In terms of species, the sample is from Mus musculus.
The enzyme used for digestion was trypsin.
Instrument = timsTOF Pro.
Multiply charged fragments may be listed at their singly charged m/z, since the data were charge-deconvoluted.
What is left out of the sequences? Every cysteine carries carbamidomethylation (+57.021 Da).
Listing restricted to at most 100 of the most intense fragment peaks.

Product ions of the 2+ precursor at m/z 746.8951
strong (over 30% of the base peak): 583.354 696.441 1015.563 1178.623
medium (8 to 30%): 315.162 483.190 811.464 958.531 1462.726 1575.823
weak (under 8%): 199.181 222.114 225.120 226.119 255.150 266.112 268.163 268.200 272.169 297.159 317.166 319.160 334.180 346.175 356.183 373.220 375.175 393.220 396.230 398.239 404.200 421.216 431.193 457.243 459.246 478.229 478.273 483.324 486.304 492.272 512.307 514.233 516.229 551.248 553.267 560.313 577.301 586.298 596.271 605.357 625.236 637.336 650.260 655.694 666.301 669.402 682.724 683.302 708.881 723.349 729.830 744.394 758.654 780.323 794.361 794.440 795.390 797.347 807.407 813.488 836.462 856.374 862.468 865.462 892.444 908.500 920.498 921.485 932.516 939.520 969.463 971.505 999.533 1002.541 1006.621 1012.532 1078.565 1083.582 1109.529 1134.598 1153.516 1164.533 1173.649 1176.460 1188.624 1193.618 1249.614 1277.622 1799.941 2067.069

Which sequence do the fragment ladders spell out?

Neutral precursor mass: 1491.776 Da, from m/z 746.8951 at charge 2+.

Start at 19.018 (water plus a proton) and follow the y series from the C-terminus:
y2 272.169: +253.151 = perhaps P + R (order unknown)
y3 373.220: +101.051 = T
y4 486.304: +113.084 = L/I
y5 583.354: +97.050 = P
y6 696.441: +113.087 = L/I
y7 811.464: +115.023 = D
y8 958.531: +147.067 = F
y9 1015.563: +57.032 = G
y10 1178.623: +163.060 = Y
Step from the last y ion to MH+: 314.16 = perhaps K + W (order unknown)

b-ion ladder, read starting at the N-terminus, from a single proton (1.007):
b? 315.162: +314.155 = perhaps K + W, or Q + W (order unknown)
b? 478.229: +163.067 = Y
b? 797.347: +319.118 = residues left unassigned

Sequence with mass gaps: <314.155>YGFDLPLT<253.151>. Each L may be isoleucine.

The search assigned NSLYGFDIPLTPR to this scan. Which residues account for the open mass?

314.155 = NSL (calculated 314.159)
253.151 = PR (calculated 253.154)
Its calculated mass is 1491.772 Da, and the precursor gives 1491.776.

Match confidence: very strong, 99%
Annotated peaks:
- y2-NH3, 255.150
- y2, 272.169
- b3-H2O, 297.159
- b3, 315.162
- y3, 373.220
- b4, 478.229
- int(YGFD), 483.190
- y4, 486.304
- y5, 583.354
- y6, 696.441
- b7-NH3, 780.323
- y7-NH3, 794.440
- b7, 797.347
- y7, 811.464
- y8, 958.531
- y9, 1015.563
- y10, 1178.623